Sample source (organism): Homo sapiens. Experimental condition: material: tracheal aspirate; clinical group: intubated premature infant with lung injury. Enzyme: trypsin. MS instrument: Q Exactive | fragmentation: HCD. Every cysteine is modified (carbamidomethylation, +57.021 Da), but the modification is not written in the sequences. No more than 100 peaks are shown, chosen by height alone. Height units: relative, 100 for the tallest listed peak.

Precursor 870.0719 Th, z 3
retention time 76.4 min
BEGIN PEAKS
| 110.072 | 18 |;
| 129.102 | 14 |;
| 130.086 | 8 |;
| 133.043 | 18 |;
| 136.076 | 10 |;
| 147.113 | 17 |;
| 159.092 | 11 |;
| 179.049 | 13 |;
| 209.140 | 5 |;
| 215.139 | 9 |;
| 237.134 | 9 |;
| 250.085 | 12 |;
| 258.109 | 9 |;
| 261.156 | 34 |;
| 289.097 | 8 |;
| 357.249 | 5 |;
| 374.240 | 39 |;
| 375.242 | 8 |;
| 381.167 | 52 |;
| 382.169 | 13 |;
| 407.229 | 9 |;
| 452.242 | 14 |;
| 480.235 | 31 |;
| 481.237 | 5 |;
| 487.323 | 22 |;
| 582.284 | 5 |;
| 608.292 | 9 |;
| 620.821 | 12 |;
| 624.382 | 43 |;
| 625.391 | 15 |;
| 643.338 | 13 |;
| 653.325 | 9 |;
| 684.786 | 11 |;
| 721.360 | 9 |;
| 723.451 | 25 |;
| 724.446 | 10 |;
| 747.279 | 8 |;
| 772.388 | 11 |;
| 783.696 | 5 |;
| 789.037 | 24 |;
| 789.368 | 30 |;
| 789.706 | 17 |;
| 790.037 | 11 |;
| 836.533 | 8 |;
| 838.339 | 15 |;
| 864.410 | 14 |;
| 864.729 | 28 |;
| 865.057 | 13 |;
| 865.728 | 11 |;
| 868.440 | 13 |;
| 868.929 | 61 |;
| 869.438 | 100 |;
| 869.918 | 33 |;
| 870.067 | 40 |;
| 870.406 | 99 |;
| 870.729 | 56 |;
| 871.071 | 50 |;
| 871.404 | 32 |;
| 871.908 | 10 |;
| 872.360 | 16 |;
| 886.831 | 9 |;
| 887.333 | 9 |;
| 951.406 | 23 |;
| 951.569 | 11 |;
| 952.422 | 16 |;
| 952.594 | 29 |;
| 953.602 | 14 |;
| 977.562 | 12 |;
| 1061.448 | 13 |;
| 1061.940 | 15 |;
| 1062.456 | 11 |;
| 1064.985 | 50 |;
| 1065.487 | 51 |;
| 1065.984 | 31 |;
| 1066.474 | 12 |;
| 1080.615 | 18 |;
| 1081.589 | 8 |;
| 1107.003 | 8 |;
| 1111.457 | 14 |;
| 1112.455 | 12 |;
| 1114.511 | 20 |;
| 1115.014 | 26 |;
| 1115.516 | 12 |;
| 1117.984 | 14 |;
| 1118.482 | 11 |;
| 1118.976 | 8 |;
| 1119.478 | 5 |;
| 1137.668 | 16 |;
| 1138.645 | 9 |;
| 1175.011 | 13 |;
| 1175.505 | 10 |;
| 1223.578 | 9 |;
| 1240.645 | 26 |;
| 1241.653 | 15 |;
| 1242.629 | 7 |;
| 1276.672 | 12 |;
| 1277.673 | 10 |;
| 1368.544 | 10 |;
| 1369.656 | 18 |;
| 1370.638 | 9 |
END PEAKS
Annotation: 110.072 (Imm-H), 129.102 (y1-H2O), 130.086 (y1-NH3), 133.043 (Imm-C(cam)), 147.113 (y1), 159.092 (Imm-W), 209.140 (int(HV-CO)), 237.134 (int(HV)), 258.109 (int(QE)), 261.156 (y2), 289.097 (int(CQ)), 374.240 (y3), 375.242 (y3 isotope), 381.167 (b3), 382.169 (b3 isotope), 452.242 (a4), 480.235 (b4), 481.237 (b4 isotope), 487.323 (y4), 608.292 (b6), 620.821 (y10²⁺), 624.382 (y5), 625.391 (y5 isotope), 684.786 (b12²⁺), 723.451 (y6), 789.037 (y20³⁺), 789.368 (y20³⁺ isotope), 789.706 (y20³⁺ 2nd isotope), 790.037 (y20³⁺ 3rd isotope), 836.533 (y7), 838.339 (b8), 870.067 (prec³⁺), 870.406 (prec³⁺ isotope), 886.831 (b15²⁺), 887.333 (b15²⁺ isotope), 951.569 (y8), 1061.448 (b18²⁺), 1064.985 (y18²⁺), 1065.487 (y18²⁺ isotope), 1065.984 (y18²⁺ 2nd isotope), 1080.615 (y9), 1111.457 (b10), 1112.455 (b10 isotope), 1114.511 (y19²⁺), 1115.014 (y19²⁺ isotope), 1115.516 (y19²⁺ 2nd isotope), 1117.984 (b19²⁺), 1118.482 (b19²⁺ isotope), 1118.976 (b19²⁺ 2nd isotope), 1119.478 (b19²⁺ 3rd isotope), 1240.645 (y10), 1241.653 (y10 isotope)
Plausible peptides: {"WGHVGADDLCQECEDIVHILNK": 0.99}
PTMs: only the fixed ones
Elemental formula: C111H170N32O37S2
Calculated mass: 2607.1846 Da
Matched intensity: 56%
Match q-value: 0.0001
Protein match: Pulmonary surfactant-associated protein B (SFTPB, P07988)
Measured neutral mass: 2607.194 Da
Specificity: one end was not made by the enzyme
Residues whose order the peaks leave open: W1-G2, G5-A6, L9-C10, Q11-E12